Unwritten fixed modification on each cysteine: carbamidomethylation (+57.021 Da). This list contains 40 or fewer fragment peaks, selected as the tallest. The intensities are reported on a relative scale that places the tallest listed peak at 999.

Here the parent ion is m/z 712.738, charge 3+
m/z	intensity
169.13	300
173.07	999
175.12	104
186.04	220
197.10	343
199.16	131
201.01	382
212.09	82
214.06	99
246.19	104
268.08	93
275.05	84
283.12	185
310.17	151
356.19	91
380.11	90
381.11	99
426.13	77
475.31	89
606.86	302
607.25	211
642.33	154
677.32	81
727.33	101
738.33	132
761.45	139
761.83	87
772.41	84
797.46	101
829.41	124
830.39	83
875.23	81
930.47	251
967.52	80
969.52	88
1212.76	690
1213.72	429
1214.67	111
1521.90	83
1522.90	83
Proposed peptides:
* SLGQGTAPVLPGKTGPTVTQVK | good
Chemical formula: C94H162N26O30 | Calculated monoisotopic mass: 2135.1950 Da | Intensity explained: 57% | Bond coverage: 9 of 21 | Protein's organism: Homo sapiens | Neutral mass: 2135.192 Da | Order not fixed by the main ion series: S1-L2, G3-T6, P8-L10, P11-K13, P16-V18, T19-Q20, V21-K22
Explained peaks: {"y2": 246.19, "y4": 475.31, "y7": 772.41, "y8": 829.41, "y9": 930.47, "y12": 1212.76, "y12++": 606.86, "y15": 1521.90, "y15++": 761.45, "y16++": 797.46, "b2": 201.01, "y3-H2O": 356.19, "b5-NH3": 426.13, "a2": 173.07, "y8 M+1": 830.39, "y12 M+1": 1213.72, "y15 M+1": 1522.90}

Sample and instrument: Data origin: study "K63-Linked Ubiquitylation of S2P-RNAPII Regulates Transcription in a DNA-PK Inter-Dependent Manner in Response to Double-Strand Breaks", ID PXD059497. The sample is from Homo sapiens. The sample: strain: U2OS; material: cell lysate immunoprecipitate; treatment: neocarzinostatin; time: 2 h; antibody: S2P-RNAPII; extract: immunoprecipitation, on-bead digestion. Digestion of the proteins employed trypsin. The instrument was Orbitrap Fusion Lumos, and the fragmentation method was HCD. Fragment masses are of low resolution, good to about 0.5 m/z.